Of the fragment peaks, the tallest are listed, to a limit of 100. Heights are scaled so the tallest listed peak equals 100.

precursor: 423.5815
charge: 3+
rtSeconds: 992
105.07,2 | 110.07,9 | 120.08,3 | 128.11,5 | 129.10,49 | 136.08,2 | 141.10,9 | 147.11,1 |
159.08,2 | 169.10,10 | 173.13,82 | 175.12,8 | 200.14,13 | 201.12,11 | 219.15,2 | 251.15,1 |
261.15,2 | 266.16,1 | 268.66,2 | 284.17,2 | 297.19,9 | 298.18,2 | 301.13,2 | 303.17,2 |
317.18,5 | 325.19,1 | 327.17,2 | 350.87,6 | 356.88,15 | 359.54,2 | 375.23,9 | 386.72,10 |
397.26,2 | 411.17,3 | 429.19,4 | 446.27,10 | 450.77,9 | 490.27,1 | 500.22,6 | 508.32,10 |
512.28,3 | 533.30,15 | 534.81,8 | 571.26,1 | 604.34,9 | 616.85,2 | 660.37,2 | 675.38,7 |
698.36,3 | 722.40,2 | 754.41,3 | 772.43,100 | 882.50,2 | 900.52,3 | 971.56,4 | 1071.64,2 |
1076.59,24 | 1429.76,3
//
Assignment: SIPAKPAASASLR - confident, 99%
Modifications: none
Molecular formula: C55H97N17O17
Bond coverage: 10 of 12
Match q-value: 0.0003
Protein match: K Homology domain-containing protein (SMACR_06322, A0A8S9A2Y0)
Location: 1130-1142
Taxon: Sordaria macrospora
Cleavage: one end was not made by the enzyme
Order not fixed by the main ion series: S1-I2, S11-L12
Marked peaks:
175.12  y1
375.23  y3
446.27  y4
533.30  y5
604.34  y6
675.38  y7
772.43  y8
386.72  y8²⁺
900.52  y9
450.77  y9²⁺
971.56  y10
534.81  y11²⁺
356.88  y11³⁺
201.12  b2
173.13  a2
141.10  internal PA-CO
159.08  internal AS
169.10  internal PA
200.14  internal AK
297.19  internal PAK
327.17  internal PAAS

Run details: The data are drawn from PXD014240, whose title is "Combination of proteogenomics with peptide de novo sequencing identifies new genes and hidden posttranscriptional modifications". organism=Sordaria macrospora. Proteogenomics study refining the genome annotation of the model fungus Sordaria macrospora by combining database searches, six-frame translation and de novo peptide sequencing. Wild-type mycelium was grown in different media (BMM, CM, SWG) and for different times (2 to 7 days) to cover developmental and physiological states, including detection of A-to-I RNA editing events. Proteins were subjected to digestion with trypsin.